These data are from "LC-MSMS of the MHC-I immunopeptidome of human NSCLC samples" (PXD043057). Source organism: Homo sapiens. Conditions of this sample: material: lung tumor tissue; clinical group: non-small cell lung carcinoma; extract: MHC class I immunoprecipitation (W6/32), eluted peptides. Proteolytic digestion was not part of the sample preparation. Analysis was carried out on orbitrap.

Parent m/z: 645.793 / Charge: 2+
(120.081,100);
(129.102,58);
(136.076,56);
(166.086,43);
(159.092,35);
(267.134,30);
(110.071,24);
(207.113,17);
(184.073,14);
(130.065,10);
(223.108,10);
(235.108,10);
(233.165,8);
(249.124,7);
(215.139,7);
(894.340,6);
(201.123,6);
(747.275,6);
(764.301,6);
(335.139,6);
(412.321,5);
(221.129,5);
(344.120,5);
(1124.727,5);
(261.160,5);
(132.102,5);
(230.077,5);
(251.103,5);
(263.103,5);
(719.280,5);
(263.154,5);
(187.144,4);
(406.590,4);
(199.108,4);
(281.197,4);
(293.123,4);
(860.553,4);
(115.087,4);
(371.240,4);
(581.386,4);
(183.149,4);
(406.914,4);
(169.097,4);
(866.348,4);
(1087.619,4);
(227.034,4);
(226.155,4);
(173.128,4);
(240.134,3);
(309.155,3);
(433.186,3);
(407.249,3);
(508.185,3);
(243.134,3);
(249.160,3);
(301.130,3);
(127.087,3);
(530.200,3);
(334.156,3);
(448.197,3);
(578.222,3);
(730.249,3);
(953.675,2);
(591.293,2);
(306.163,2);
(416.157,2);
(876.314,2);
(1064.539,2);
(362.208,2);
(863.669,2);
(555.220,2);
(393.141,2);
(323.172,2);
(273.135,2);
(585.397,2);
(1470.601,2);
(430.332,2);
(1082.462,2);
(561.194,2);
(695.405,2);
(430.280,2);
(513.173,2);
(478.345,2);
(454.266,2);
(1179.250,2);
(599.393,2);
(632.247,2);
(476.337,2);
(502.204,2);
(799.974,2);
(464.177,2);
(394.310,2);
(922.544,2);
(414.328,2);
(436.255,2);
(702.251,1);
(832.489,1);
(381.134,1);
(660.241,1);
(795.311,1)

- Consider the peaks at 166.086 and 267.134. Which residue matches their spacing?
  The spacing comes out at 101.048. That corresponds to threonine (T), residue mass 101.048.

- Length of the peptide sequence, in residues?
  A total of 10 residues.

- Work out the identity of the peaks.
  y1 166.086
y2 267.134
b2 235.108
b4 464.177
b5 578.222
b6 764.301
y2-H2O 249.124
y3-H2O 362.208
b5-NH3 561.194
b6-NH3 747.275
b7-NH3 894.340
a2 207.113
int IT-CO 187.144
int IT 215.139
int ND 230.077
int FI-CO 233.165
int FI 261.160
int NW-CO 273.135
int NW 301.130
int WF-CO 306.163
int WF 334.156
int NDN 344.120
int YND 393.141
int DNW 416.157
int NWF 448.197
int NDNW 530.200
immonium F 120.081
immonium Y 136.076
immonium W 159.092

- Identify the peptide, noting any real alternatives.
  AYNDNWFITF (prob. 0.99)

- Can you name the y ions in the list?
  y1 and y2.

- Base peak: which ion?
  m/z 120.081: immonium F, the immonium ion of phenylalanine.